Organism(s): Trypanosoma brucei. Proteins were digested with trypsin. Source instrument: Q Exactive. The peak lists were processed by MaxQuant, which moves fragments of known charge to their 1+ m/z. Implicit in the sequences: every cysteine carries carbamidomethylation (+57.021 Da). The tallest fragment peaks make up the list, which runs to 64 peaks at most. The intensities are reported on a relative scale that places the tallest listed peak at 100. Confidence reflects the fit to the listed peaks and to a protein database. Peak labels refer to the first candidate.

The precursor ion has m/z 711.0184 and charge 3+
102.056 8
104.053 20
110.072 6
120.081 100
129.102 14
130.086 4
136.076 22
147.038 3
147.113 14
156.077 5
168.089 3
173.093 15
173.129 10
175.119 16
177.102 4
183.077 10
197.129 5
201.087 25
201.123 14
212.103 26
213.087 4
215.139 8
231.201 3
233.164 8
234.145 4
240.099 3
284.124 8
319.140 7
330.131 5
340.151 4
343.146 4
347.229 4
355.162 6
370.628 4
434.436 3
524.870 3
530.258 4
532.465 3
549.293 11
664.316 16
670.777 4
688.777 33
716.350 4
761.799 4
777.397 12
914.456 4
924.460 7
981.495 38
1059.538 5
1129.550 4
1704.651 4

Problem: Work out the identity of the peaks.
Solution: y1 +K 147.113, y2 +S 234.145, y3 +L 347.229, y5 +SD 549.293, y6 +D 664.316, y7 +L 777.397, y8 +F 924.460, y9 +G 981.495, b2 +AE 201.087, y1-18 129.102, y1-17 130.086, b2-18 183.077, b3-18 284.124, b5-18 530.258, a2 173.093, TV-28 internal 173.129, TV internal 201.123, PN internal 212.103, PNM internal 343.146, imm(E) 102.056, imm(M) 104.053, imm(F) 120.081

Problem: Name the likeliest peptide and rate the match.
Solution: AETVFIPNMFGFLDSDLSK
Estimated probability: 99%